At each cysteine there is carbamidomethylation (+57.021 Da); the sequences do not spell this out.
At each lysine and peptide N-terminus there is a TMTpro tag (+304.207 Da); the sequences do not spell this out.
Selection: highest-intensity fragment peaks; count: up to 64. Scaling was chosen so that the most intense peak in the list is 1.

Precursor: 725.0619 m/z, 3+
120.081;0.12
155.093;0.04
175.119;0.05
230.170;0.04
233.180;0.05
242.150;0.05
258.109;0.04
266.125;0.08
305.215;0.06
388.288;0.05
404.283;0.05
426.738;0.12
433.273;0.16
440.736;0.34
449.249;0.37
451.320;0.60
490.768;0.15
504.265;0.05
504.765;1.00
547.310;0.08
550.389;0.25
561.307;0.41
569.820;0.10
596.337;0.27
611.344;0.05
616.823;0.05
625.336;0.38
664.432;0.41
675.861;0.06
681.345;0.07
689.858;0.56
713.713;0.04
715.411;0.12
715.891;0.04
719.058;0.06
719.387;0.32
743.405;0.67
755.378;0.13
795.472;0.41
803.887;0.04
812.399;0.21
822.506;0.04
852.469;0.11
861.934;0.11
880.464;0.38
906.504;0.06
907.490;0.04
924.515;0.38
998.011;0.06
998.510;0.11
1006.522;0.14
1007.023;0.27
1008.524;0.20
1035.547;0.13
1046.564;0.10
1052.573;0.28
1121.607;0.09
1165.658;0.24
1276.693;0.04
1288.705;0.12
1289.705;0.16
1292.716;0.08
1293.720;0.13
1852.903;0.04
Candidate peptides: {"QYFHQLQEMNVK": 0.99}
Modified residues: only the fixed ones | Chemical formula: C86[13C]14H155N21[15N]4O26S | Theoretical neutral mass: 2172.1647 Da | Mass error: -0.4 ppm | Cleavages seen: 11 of 11 | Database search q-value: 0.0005 | Protein: Leucine-rich PPR motif-containing protein, mitochondrial (Lrpprc, Q6PB66) | Neutral mass: 2172.164 Da | Order not fixed by the main ion series: none
Assignments:
120.081;0.12 [immonium F]
155.093;0.04 [none]
175.119;0.05 [none]
230.170;0.04 [none]
233.180;0.05 [none]
242.150;0.05 [int QL]
258.109;0.04 [int QE]
266.125;0.08 [int HQ]
305.215;0.06 [tag ion]
388.288;0.05 [none]
404.283;0.05 [none]
426.738;0.12 [none]
433.273;0.16 [b1]
440.736;0.34 [b4^2]
449.249;0.37 [none]
451.320;0.60 [y1]
490.768;0.15 [none]
504.265;0.05 [none]
504.765;1.00 [b5^2]
547.310;0.08 [none]
550.389;0.25 [y2]
561.307;0.41 [b6^2]
569.820;0.10 [none]
596.337;0.27 [b2]
611.344;0.05 [none]
616.823;0.05 [b7-17^2]
625.336;0.38 [b7^2]
664.432;0.41 [y3]
675.861;0.06 [none]
681.345;0.07 [b8-17^2]
689.858;0.56 [b8^2]
713.713;0.04 [none]
715.411;0.12 [a3]
715.891;0.04 [y9^2]
719.058;0.06 [precursor-18^3]
719.387;0.32 [precursor-17^3]
743.405;0.67 [b3]
755.378;0.13 [b9^2]
795.472;0.41 [y4]
803.887;0.04 [b10-17^2]
812.399;0.21 [b10^2]
822.506;0.04 [none]
852.469;0.11 [a4]
861.934;0.11 [b11^2]
880.464;0.38 [b4]
906.504;0.06 [y5-18]
907.490;0.04 [y5-17]
924.515;0.38 [y5]
998.011;0.06 [none]
998.510;0.11 [none]
1006.522;0.14 [none]
1007.023;0.27 [none]
1008.524;0.20 [b5]
1035.547;0.13 [y6-17]
1046.564;0.10 [none]
1052.573;0.28 [y6]
1121.607;0.09 [b6]
1165.658;0.24 [y7]
1276.693;0.04 [y8-17]
1288.705;0.12 [none]
1289.705;0.16 [none]
1292.716;0.08 [none]
1293.720;0.13 [y8]
1852.903;0.04 [none]

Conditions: Origin (species): Mus musculus. The sample: extract: streptavidin-enriched biotinylated proteins; fraction: fraction 8. Proteins were cut into peptides with trypsin. The fragments were produced by HCD.